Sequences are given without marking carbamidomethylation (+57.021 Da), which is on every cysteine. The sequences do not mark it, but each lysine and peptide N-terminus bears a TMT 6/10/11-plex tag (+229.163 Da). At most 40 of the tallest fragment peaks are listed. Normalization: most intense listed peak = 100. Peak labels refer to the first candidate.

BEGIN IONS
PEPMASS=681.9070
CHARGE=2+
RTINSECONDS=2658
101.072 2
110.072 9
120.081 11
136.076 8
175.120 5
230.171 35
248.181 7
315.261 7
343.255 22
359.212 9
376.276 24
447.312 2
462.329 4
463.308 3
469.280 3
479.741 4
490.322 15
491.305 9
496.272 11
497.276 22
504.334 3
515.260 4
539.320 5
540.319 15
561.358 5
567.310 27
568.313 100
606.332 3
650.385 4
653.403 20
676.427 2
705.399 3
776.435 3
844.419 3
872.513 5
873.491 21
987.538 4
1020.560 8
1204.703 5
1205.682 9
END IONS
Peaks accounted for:
y1+: 376.276
y2+: 491.305
y3+: 606.332
y4+: 705.399
y5+: 776.435
y6+: 873.491
y7+: 1020.560
b1+: 343.255
b2+: 490.322
b6+: 872.513
b7+: 987.538
a1+: 315.261
a2+: 462.329
imm. F: 120.081
whole tag: 230.171
Leading candidate: LFPAVDDK 99%
PTMs: only the fixed ones
Molecular formula: C58[13C]8H105N11[15N]2O17
Calculated mass: 1361.7960 Da
Mass error: +2.5 ppm
Bond coverage: 7 of 7
Measured neutral mass: 1361.799 Da

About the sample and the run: The sample comes from Rattus norvegicus. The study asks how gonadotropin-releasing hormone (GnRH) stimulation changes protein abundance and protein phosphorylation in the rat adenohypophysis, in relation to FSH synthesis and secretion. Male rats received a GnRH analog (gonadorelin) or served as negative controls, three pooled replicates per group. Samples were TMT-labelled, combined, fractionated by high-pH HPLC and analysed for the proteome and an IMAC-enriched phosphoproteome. Adenohypophysis lysed in 8 M urea, reduced, alkylated, trypsin digested, TMT labelled, high-pH reverse-phase fractionated, IMAC phosphopeptide enrichment; EASY-nLC 1200 nanoLC coupled to Q Exactive HF-X, DDA, MaxQuant. Recorded for this sample: material: adenohypophysis; multiplexed conditions: negative control and GnRH (gonadorelin) treated. Digestion enzyme: trypsin. These are HCD spectra.